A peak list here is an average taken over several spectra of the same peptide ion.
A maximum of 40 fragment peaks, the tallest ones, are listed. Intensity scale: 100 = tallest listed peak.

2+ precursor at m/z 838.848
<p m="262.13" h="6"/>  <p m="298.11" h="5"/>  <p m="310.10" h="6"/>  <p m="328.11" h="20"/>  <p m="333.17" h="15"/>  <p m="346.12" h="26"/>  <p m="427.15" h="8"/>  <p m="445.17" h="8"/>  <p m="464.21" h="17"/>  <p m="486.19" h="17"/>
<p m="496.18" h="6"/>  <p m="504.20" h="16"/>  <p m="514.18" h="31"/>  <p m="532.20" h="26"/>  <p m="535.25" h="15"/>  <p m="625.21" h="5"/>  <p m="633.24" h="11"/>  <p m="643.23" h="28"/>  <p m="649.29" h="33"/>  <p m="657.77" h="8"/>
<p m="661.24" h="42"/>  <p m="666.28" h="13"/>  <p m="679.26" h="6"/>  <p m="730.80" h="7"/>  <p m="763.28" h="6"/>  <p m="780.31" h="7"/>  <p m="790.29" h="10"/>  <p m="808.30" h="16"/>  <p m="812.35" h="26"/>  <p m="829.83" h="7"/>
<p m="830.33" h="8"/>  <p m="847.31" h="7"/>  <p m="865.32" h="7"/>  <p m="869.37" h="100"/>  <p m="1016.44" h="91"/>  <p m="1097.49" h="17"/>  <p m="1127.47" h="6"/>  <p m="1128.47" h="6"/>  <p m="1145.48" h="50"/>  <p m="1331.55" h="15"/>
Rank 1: ESEWEFGYNAMADK
Est. probability: 0.99
Lower-ranked matches: none in contention
Modifications: none | Formula: C74H101N17O26S | Bond coverage: 11 of 13
Labelled peaks: 262.13 = y_2, 333.17 = y_3, 464.21 = y_4, 535.25 = y_5, 649.29 = y_6, 812.35 = y_7, 869.37 = y_8, 1016.44 = y_9, 1145.48 = y_10, 1331.55 = y_11, 666.28 = y_11++, 730.80 = y_12++, 346.12 = b_3, 532.20 = b_4, 661.24 = b_5, 808.30 = b_6, 865.32 = b_7, 1127.47 = y_10-H2O, 657.77 = y_11-NH3++, 328.11 = b_3-H2O, 514.18 = b_4-H2O, 643.23 = b_5-H2O, 790.29 = b_6-H2O, 847.31 = b_7-H2O, 504.20 = a_4, 633.24 = a_5, 780.31 = a_6, 829.83 = p-H2O++, 830.33 = p-NH3++, 427.15 = internal EWE-H2O, 445.17 = internal EWE, 1128.47 = y_10-H2O 13C

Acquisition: organism=Zea mays. Acquired with CID fragmentation.